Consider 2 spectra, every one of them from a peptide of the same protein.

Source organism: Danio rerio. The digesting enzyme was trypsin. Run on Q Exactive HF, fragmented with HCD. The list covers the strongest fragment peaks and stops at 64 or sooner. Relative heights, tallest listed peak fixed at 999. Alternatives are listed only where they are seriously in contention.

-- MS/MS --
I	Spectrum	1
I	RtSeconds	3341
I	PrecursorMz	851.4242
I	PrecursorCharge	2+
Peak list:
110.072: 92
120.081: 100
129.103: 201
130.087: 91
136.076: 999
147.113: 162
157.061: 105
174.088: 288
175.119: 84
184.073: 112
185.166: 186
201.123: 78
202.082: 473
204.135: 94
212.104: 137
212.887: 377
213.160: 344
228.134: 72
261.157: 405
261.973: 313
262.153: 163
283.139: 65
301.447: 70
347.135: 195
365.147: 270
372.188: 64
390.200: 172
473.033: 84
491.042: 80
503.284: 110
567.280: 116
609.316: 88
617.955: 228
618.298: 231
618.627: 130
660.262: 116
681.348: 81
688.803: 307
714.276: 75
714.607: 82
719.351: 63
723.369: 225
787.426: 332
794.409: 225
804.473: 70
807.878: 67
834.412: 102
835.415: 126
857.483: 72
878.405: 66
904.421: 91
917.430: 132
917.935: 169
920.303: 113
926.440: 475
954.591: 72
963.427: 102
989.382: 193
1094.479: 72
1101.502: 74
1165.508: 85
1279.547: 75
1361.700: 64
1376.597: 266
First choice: VLLPNAMEDDGTGLEK
Chance of being right: 99%
Close rivals: none in contention
What each peak is:
y1-H2O	129.103
y1-NH3	130.087
y1	147.113
a2	185.166
b2	213.160
y13²⁺	688.803
y7	719.351
y9	963.427
y10	1094.479
y11	1165.508
y12	1279.547
y13	1376.597

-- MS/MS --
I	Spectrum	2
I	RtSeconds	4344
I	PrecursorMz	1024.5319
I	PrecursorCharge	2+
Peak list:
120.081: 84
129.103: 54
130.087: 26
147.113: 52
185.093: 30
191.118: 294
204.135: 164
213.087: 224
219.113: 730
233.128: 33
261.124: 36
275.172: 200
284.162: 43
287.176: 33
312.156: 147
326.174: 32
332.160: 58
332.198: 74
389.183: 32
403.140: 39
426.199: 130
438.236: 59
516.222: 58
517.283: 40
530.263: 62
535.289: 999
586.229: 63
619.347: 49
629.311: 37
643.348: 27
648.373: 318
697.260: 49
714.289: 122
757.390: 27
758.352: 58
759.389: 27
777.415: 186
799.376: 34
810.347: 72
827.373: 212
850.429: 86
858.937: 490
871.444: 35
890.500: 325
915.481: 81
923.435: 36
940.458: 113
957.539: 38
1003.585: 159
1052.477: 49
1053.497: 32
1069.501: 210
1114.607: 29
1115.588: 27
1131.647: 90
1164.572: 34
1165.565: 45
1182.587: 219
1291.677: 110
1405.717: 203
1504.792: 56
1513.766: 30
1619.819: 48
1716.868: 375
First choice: AFIPDVNC(cam)QILELPYAGK
Chance of being right: 99%
Close rivals: none in contention
What each peak is:
immonium F	120.081
y1-H2O	129.103
y1-NH3	130.087
y1	147.113
PD-CO internal	185.093
a2	191.118
y2	204.135
PD internal	213.087
b2	219.113
PY-CO internal	233.128
PY internal	261.124
y3	275.172
PDV internal	312.156
IPD internal	326.174
PYA internal	332.160
b3	332.198
PYAG internal	389.183
NC(cam)Q internal	403.140
PDVN internal	426.199
y4	438.236
NC(cam)QI internal	516.222
y5	535.289
PDVNC(cam) internal	586.229
b6	643.348
y6	648.373
PDVNC(cam)Q internal	714.289
b7	757.390
y7	777.415
y15-NH3²⁺	850.429
y15²⁺	858.937
y8	890.500
y16²⁺	915.481
y9	1003.585
y10	1131.647
y11	1291.677
y12	1405.717
y13	1504.792
b13	1513.766
y14	1619.819
y15	1716.868

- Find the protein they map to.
  Serpin B6 (serpinb1l3, Q7T309).

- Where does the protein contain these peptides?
  AFIPDVNCQILELPYAGK (208-225), VLLPNAMEDDGTGLEK (231-246).

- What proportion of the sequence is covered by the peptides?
  34 out of 380 residues (9%).